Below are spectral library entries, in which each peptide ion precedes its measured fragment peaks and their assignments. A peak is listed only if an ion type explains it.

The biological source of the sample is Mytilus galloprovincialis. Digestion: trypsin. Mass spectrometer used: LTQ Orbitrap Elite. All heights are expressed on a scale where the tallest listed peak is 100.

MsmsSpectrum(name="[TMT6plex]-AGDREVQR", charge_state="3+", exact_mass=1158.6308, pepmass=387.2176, mz_values=np.array([101.0703,102.0550,112.0870,158.0921,175.1189,230.1700,273.2126,286.1505,301.2076,303.1774,358.2287,402.2460,473.2556,513.2773,531.2889,612.3306,670.3628,741.3734,785.3874,842.4132]), intensity_values=np.array([13,28,31,24,100,56,7,31,22,37,29,41,50,9,56,17,11,16,9,64]), label=["immonium Q","immonium E","immonium R-NH3","y1-NH3","y1","cleaved tag","a1","y2-NH3","b1","y2","b2","y3","b3","y4-H2O","y4","b4-NH3","y5-NH3","b5-NH3","y6-NH3","y7-NH3"])
Reliability: 99%

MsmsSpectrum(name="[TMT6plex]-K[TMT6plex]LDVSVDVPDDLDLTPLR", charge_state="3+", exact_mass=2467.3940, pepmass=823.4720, mz_values=np.array([230.1703,328.1129,368.2272,385.2549,556.2252,587.4255,599.3867,815.5394,827.4946,942.5206,1057.5448,1154.6080,1215.7233]), intensity_values=np.array([10,11,14,17,20,13,48,15,36,31,42,100,40]), label=["cleaved tag","int PDD","y3-NH3","y3","int PDDLD","b1","y5","b3","y7","y8","y9","y10","b7"])
Reliability: 99%

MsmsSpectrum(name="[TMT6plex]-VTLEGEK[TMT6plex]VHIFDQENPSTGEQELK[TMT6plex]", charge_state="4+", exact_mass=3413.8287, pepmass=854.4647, mz_values=np.array([110.0711,157.0972,185.0922,230.1701,258.1086,301.2438,329.2383,376.2760,430.2865,489.3599,513.2454,543.3687,600.2620,618.4033,672.4097,729.4368,746.4616,875.5018,915.4954,932.5247,1033.5732,1099.5864,1120.5955,1199.6426,1217.6589,1314.7954,1827.0262]), intensity_values=np.array([40,9,11,50,8,14,27,99,11,74,10,9,10,76,33,39,71,22,6,100,38,9,34,11,44,11,25]), label=["immonium H","int PS-CO","int PS","cleaved tag","int QE","a1","b1","y1","b2","y2","int HIFD","b3","int PSTGEQ","y3","b4","b5","y4","y5","y6-NH3","y6","y7","b15++","y8","y9-H2O","y9","b8","b12"])
Reliability: 99%